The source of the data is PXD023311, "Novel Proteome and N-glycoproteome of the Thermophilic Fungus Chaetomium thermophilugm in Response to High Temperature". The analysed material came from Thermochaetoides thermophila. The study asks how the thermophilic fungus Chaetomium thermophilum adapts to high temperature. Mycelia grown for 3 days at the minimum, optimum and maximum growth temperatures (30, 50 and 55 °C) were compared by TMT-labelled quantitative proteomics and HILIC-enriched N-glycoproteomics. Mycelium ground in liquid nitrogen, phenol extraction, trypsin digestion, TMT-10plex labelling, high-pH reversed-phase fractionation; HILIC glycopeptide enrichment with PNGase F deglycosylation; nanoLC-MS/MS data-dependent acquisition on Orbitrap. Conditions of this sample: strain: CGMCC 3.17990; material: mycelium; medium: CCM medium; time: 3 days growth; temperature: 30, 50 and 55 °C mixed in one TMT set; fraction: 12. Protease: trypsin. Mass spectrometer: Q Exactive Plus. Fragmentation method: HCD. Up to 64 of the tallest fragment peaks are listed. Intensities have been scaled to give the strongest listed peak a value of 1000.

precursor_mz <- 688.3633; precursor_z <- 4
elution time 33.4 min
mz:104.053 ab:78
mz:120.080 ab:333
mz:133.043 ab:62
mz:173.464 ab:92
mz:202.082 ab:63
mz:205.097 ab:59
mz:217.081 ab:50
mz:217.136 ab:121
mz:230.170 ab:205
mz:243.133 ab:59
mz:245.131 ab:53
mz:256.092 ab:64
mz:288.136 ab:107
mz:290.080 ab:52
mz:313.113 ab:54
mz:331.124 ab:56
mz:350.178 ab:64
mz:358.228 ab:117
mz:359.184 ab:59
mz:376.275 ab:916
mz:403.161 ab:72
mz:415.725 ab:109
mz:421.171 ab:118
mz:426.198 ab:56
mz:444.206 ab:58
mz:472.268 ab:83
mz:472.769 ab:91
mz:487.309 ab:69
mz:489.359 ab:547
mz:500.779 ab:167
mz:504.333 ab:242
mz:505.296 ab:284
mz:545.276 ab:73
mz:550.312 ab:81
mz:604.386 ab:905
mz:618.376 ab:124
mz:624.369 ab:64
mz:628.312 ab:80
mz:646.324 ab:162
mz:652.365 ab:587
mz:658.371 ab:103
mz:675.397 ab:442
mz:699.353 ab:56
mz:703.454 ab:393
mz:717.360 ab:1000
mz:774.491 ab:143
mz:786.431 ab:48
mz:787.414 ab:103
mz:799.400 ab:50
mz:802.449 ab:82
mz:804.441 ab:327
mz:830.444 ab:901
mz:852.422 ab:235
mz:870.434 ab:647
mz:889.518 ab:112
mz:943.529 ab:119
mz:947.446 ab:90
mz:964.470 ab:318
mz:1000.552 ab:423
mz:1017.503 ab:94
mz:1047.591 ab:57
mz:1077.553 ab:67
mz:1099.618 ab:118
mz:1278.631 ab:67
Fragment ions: {"376.275": "y1", "504.333": "y2", "618.376": "y3", "675.397": "y4", "804.441": "y5", "964.470": "y6", "1077.553": "y7", "1278.631": "y9", "545.276": "b3", "646.324": "b4", "717.360": "b5", "830.444": "b6", "943.529": "b7", "1000.552": "b8", "1099.618": "b9", "487.309": "y2-17", "658.371": "y4-17", "786.431": "y5-18", "787.414": "y5-17", "947.446": "y6-17", "628.312": "b4-18", "699.353": "b5-18", "802.449": "a6", "202.082": "SN internal", "217.081": "ES internal", "217.136": "MI-28 internal", "243.133": "IE internal", "245.131": "MI internal", "288.136": "GVM internal", "290.080": "C[+57.0215]E internal", "313.113": "ESN-18 internal", "331.124": "ESN internal", "403.161": "LC[+57.0215]E internal", "444.206": "IESN internal", "104.053": "imm(M)", "133.043": "imm(C(cam))", "230.170": "whole tag"}
Candidate peptides:
#1 [+229.1629]-EGETAIIGVMIESNLC[+57.0215]EGNQK[+229.1629] (probable)
Modifications: a TMT 6/10/11-plex tag on the N-terminus, carbamidomethylation on C16 and a TMT 6/10/11-plex tag on K21; Elemental formula: C110[13C]8H198N28[15N]2O40S2; Share of listed intensity explained: 56%; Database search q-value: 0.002; Taxon: Chaetomium thermophilum